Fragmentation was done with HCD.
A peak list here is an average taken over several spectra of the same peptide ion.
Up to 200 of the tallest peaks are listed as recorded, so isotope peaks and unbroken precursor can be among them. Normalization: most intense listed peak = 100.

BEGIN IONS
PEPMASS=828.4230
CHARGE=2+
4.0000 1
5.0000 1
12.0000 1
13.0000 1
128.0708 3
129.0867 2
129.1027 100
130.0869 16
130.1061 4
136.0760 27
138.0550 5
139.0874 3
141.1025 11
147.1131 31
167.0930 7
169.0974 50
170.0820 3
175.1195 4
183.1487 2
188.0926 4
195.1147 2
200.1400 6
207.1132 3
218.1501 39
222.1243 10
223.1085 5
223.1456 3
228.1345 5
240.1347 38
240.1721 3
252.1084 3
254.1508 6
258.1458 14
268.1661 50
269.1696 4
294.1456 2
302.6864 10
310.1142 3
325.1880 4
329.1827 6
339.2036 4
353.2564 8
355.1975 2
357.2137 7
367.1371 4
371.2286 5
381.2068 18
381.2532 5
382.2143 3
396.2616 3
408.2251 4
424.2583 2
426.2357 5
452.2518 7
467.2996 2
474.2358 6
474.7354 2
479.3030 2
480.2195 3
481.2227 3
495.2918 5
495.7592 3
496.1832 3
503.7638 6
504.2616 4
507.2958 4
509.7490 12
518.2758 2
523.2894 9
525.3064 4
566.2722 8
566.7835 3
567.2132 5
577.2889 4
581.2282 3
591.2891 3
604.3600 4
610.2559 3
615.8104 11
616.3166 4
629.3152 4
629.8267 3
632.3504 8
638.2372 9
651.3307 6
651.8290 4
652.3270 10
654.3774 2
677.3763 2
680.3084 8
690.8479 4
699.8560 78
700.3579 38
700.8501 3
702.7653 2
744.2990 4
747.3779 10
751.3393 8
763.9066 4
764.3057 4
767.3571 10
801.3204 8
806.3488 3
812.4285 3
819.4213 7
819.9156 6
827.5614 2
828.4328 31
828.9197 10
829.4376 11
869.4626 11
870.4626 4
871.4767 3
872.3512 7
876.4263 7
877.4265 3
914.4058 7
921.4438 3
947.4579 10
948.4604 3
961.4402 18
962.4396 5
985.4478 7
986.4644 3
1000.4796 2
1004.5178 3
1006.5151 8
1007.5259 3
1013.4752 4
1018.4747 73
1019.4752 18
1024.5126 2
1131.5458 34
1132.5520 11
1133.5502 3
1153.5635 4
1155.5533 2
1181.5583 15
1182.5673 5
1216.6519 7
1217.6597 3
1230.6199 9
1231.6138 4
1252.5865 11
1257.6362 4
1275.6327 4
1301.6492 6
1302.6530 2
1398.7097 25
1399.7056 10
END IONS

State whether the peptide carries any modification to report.
Yes, carbamidomethylation on H8.

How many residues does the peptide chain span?
Residue count: 15.

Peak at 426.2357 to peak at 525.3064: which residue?
The gap equals 99.0707 and corresponds to valine (V), which has a residue mass of 99.0684.

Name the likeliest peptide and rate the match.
{"EKPAVLGH(+57.02)DEAAYAK": "98%"}

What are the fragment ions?
129.1027 y1-H2O+, 699.8560 y13++, 169.0974 internal PA, 268.1661 internal PAV, 218.1501 y2+, 240.1347 b2-H2O+, 700.3579 y13++ iso1, 1131.5458 y10+, 828.4328 precursor++, 147.1131 y1+, 136.0760 imm. Y, 1398.7097 y13+, 961.4402 y8+, 130.0869 y1-NH3+, 258.1458 b2+, 615.8104 y11++, 141.1025 internal PA-CO, 1132.5520 y10+ iso1, 767.3571 y7+, 652.3270 y6+, 1399.7056 y13+ iso1, 1230.6199 y11+, 523.2894 y5+, 632.3504 internal PAVLGH(+57.02), 566.2722 y10++, 819.4213 precursor-H2O++, 452.2518 y4+, 1301.6492 y12+, 819.9156 precursor-H2O++ iso1, 651.3307 y12++, 200.1400 y2-H2O+, 381.2532 internal PAVL, 962.4396 y8+ iso1, 426.2357 b4+, 616.3166 y11++ iso1, 1275.6327 b12+, 1257.6362 b12-H2O+, 525.3064 b5+, 339.2036 b7-H2O++, 367.1371 internal GH(+57.02)D, 269.1696 internal PAV iso1, 507.2958 b5-H2O+, 629.3152 b12-H2O++, 651.8290 y12++ iso1, 130.1061 y1-H2O+ iso1, 690.8479 y13-H2O++, 1231.6138 y11+ iso1, 408.2251 b4-H2O+, 763.9066 y14++, 396.2616 internal KPAV, 566.7835 y10++ iso1, 700.8501 y13++ iso2, 252.1084 internal GH(+57.02), 1004.5178 b9+, 480.2195 internal LGH(+57.02)D, 310.1142 internal H(+57.02)D, 496.1832 internal GH(+57.02)DE, 629.8267 b12-H2O++ iso1, 1133.5502 y10+ iso2, 871.4767 b8-H2O+, 355.1975 b3+, 1302.6530 y12+ iso1

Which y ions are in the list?
y1, y2, y4, y5, y6, y7, y8, y10, y11, y12, y13 and y14.

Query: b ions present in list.
b2, b3, b4, b5, b9 and b12.